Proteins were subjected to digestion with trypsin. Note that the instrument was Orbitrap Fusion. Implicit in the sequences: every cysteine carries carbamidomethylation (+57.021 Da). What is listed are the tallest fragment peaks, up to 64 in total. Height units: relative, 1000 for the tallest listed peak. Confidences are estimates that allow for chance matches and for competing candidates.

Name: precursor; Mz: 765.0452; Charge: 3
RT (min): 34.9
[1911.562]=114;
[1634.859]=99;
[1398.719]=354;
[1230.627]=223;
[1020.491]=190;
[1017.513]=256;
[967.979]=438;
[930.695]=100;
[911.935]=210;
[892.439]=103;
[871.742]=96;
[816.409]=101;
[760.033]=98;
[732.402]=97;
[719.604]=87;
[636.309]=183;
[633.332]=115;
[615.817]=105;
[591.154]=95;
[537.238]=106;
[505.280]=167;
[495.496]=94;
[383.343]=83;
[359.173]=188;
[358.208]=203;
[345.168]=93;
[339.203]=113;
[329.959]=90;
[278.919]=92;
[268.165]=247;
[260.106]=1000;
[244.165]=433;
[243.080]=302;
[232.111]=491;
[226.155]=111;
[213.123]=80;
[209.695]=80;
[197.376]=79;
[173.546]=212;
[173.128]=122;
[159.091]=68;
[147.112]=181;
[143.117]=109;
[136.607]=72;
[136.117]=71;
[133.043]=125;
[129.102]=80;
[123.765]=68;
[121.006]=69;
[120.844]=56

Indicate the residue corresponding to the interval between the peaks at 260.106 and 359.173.
Subtraction gives 99.067, which matches the residue mass of valine (V) (99.068).

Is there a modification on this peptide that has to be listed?
No, there is none to report.

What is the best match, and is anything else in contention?
VCVLNGDHPAPIQCVQFNPK
Posterior probability: 0.99

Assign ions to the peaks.
b2+ = 260.106 | a2+ = 232.111 | y17++ = 967.979 | y2+ = 244.165 | y12+ = 1398.719 | y18++ = 1017.513 | y10+ = 1230.627 | y3+ = 358.208 | y8+ = 1020.491 | b3+ = 359.173 | y1+ = 147.112 | y4+ = 505.280 | imm. C(cam) = 133.043 | y5+ = 633.332 | PIQ internal = 339.203 | y2-H2O+ = 226.155 | y10++ = 615.817 | y7+ = 892.439 | y6+ = 732.402 | y1-H2O+ = 129.102